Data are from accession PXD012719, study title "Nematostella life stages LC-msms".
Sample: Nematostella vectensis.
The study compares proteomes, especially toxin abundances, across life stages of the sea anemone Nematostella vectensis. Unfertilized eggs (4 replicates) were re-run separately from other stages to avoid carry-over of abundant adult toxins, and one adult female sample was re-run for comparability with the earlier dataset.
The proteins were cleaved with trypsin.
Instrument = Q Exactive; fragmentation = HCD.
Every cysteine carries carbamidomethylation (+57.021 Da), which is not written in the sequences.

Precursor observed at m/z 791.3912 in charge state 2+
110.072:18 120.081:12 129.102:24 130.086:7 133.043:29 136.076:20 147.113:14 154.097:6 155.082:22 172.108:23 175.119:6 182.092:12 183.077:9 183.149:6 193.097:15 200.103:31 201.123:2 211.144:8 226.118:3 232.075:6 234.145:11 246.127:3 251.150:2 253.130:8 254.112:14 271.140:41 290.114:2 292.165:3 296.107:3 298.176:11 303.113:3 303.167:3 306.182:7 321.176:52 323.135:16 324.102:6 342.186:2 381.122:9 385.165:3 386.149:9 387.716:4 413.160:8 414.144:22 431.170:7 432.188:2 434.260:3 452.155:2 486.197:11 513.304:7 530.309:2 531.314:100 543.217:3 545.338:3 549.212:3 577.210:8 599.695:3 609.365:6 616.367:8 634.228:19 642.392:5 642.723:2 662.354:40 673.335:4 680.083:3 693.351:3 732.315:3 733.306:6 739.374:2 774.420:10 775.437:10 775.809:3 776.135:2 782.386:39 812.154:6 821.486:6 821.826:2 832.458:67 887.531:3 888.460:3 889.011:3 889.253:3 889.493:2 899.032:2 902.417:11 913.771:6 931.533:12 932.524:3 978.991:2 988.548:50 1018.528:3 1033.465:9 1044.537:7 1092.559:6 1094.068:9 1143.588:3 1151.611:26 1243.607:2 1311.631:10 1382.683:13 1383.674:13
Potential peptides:
* QAACYGVGIMPISSK (prob. 99%)
Modified residues: only the fixed ones | Elemental formula: C68H112N18O21S2 | Calculated mass: 1580.7691 Da | Error: -0.8 ppm | Bonds covered: 13 of 14 | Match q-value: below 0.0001 | Protein's organism: Nematostella vectensis | Precursor neutral mass: 1580.768 Da
What each peak is:
147.113: y1
234.145: y2
321.176: y3
434.260: y4
531.314: y5
662.354: y6
775.437: y7
832.458: y8
931.533: y9
988.548: y10
1151.611: y11
1311.631: y12
1382.683: y13
200.103: b2
271.140: b3
431.170: b4
129.102: y1-H2O
130.086: y1-NH3
303.167: y3-H2O
513.304: y5-H2O
182.092: b2-H2O
183.077: b2-NH3
253.130: b3-H2O
254.112: b3-NH3
413.160: b4-H2O
414.144: b4-NH3
577.210: b5-NH3
634.228: b6-NH3
732.315: b7-H2O
902.417: b9-H2O
1033.465: b10-H2O
172.108: a2
782.386: p-H2O^2
183.149: int PI-CO
201.123: int IS
211.144: int PI
232.075: int AC
296.107: int CY-CO
298.176: int PIS
303.113: int AAC
324.102: int CY
342.186: int IMP
381.122: int CYG
133.043: Imm-C(cam)
136.076: Imm-Y